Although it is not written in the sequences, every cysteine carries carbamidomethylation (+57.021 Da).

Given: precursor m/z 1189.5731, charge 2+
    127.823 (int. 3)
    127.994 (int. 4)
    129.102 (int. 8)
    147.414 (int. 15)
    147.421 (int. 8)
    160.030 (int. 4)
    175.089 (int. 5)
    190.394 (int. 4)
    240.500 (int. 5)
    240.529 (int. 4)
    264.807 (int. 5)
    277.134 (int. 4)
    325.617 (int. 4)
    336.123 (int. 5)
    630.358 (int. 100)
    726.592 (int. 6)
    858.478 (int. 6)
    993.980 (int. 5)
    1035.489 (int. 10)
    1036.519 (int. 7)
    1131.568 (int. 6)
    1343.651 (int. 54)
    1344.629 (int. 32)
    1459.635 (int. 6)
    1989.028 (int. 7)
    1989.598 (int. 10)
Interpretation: IKTEYGDIDPDTGDIDPSTAVR (uncertain)
Neutral mass: 2377.132 Da
Peak assignments: 336.123: internal-YGD, 630.358: y6, 858.478: y8, 1035.489: b9, 1131.568: y11, 1343.651: y13

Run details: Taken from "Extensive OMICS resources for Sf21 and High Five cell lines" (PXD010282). Species in the dataset: Spodoptera frugiperda and Trichoplusia ni. Recorded for this sample: strain: High Five; material: cells; extract: tryptic peptides, high pH reversed-phase prefractionated; method: MaxQuant Andromeda peak list, HCD FTMS. The proteins underwent trypsin digestion. Fragments with a clear isotope pattern were recalculated as singly charged ions.